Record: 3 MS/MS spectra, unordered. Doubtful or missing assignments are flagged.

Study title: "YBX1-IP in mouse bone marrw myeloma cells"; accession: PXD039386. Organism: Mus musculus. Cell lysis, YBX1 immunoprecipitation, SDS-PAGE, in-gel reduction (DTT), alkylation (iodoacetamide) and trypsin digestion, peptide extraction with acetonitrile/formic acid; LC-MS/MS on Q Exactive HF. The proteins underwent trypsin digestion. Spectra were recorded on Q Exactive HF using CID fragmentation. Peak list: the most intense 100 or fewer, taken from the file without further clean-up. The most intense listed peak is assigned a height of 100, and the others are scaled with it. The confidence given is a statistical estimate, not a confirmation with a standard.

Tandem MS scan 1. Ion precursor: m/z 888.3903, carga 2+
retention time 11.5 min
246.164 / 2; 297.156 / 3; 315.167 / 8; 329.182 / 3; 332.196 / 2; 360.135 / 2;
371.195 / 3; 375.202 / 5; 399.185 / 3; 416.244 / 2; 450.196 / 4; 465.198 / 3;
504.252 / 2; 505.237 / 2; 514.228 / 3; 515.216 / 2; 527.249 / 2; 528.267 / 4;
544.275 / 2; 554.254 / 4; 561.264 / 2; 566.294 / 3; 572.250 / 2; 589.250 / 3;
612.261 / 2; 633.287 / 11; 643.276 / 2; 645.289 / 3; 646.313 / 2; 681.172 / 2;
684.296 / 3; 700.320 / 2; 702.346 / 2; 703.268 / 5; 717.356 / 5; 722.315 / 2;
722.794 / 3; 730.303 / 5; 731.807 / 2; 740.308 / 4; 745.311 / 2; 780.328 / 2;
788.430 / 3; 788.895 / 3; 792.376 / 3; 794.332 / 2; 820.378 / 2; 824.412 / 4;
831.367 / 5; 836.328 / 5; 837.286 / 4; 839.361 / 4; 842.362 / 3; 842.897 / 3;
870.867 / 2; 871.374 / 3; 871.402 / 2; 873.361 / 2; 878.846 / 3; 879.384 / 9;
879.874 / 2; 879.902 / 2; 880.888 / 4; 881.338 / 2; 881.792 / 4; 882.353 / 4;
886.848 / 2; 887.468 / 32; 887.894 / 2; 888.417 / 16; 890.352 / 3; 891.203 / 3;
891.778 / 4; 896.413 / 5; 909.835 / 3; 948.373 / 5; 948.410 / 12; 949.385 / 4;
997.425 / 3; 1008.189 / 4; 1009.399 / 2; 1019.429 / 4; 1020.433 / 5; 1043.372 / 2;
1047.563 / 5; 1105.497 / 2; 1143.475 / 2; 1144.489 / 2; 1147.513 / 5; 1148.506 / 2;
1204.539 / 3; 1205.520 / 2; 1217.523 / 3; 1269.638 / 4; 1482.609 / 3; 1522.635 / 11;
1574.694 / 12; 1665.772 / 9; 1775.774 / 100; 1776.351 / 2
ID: NSLQE(cam)QQEEEEEAR
ID confidence: 50%
Not ruled out: NSLQEQQE(cam)EEEEAR, 15%; anything else, 35%
Ions assigned for the leading candidate: precursor 1775.774; y12 1574.694; y5 633.287; precursor-18^2 879.384; b3 315.167; y8+i 1020.433; y13^2 831.367; y3 375.202; y8 1019.429; b3-18 297.156; b8-17 997.425; y11-17^2 722.794; precursor-17^2 879.874; b5-17 612.261; y7-18 873.361

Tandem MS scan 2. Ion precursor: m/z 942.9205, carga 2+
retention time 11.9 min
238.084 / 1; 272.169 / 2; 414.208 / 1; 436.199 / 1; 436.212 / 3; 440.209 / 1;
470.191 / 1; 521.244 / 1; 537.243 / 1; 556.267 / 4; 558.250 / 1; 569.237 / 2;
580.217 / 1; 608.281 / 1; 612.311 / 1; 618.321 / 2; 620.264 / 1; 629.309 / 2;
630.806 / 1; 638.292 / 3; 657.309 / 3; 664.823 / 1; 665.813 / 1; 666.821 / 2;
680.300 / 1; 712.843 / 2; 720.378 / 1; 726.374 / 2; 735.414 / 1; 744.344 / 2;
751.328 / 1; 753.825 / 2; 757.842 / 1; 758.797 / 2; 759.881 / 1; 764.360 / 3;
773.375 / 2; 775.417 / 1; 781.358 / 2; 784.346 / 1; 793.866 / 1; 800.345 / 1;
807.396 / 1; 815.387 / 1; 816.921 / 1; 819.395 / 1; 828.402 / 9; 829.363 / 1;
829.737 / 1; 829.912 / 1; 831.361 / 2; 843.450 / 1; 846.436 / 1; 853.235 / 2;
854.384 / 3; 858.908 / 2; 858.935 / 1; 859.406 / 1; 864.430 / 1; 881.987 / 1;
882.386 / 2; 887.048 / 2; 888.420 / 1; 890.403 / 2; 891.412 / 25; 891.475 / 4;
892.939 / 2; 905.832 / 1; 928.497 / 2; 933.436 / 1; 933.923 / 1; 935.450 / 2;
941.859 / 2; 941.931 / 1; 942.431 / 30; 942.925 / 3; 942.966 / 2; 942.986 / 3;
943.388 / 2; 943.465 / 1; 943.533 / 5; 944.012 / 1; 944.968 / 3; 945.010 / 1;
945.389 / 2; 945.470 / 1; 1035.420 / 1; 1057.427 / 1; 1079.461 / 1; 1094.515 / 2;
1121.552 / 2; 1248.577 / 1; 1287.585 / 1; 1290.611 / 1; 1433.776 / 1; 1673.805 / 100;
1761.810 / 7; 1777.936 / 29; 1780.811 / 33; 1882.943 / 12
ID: AELGSGSSTGSSGPATTTC(cam)R isolated at M+1
ID confidence: 60%
Not ruled out: anything else, 40%
Ions assigned: y5 638.292; precursor-18^2 933.436; b5-18 440.209; y4 537.243; b10-18 829.363; y3 436.199; precursor-17^2 933.923

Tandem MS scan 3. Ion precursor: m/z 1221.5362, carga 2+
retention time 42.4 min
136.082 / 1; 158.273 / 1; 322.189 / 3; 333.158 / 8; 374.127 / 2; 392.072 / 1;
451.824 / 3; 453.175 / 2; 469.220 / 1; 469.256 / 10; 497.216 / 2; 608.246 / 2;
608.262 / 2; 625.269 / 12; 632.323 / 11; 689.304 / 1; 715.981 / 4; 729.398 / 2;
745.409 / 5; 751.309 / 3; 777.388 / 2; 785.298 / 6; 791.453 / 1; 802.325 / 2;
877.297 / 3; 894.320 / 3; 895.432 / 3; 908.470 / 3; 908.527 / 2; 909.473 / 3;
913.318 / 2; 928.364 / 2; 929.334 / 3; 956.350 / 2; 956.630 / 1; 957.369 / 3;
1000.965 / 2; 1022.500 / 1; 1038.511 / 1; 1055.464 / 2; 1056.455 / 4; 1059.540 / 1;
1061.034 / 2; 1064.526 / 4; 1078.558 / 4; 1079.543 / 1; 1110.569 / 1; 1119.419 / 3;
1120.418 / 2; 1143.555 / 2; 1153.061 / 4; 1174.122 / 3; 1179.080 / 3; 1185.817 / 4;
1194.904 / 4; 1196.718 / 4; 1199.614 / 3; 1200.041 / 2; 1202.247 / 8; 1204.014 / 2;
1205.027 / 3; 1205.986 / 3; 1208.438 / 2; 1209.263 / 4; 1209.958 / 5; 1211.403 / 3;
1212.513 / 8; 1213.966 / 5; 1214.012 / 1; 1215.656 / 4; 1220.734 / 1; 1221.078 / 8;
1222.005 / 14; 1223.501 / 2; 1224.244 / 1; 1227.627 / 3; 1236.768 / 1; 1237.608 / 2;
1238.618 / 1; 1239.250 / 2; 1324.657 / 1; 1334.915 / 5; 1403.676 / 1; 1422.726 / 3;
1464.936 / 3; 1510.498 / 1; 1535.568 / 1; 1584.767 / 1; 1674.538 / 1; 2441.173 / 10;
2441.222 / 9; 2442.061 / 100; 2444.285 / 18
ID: (cam)-FQYEC(cam)GNYSGAAEYLYFFR
ID confidence: 75%
Not ruled out: anything else, 25%
Ions assigned: precursor 2442.061; b4 625.269; y4 632.323; y3 469.256; b2 333.158; precursor-18^2 1212.513; b5 785.298; y5 745.409; y2 322.189; y6 908.470; b8 1119.419; b4-17 608.246; y17^2 1055.464; b7 956.350; a7 928.364; b8+i 1120.418